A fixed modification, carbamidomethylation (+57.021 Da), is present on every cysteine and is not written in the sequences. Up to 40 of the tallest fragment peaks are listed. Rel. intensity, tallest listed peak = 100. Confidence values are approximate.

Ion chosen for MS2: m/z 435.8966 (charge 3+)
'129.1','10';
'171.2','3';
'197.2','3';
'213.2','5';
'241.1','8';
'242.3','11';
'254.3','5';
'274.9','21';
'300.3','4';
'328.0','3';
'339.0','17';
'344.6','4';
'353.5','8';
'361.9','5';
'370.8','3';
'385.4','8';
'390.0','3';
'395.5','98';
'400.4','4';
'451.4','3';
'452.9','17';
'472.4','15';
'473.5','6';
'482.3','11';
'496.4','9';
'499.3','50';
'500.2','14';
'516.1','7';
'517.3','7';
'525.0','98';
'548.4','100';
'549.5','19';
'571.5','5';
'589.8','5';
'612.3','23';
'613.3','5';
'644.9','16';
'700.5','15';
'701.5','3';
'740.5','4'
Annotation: 451.4 (y3 +YLR) | 548.4 (y4 +P) | 274.9 (y4++) | 339.0 (y5++ +K) | 395.5 (y6++ +L) | 452.9 (y7++ +D) | 496.4 (y8++ +S) | 525.0 (y9++ +G) | 517.3 (b5) | 241.1 (b2-NH3) | 499.3 (b5-H2O) | 612.3 (b6-H2O) | 500.2 (b5-H2O isotope) | 549.5 (y4 isotope) | 613.3 (b6-H2O isotope)
Peptide matches: {"QEGSDLKPYLR": 0.99}
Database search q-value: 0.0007; Species: Drosophila melanogaster

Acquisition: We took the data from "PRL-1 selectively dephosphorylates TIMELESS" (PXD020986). Species sampled: Drosophila melanogaster. S2 cells transfected with kinases, tagged TIM/PER and PRL-1 or PRL-1 dsRNA; copper induction, MG132 and cycloheximide; immunoprecipitation, SDS-PAGE band excision, in-gel digestion; LTQ Orbitrap Elite phosphosite identification (Proteome Discoverer msf results). Protein digestion was performed with trypsin. Peptides were fragmented with CID and the spectra were recorded on LTQ Orbitrap Elite. Fragment m/z values are accurate only to about 0.5.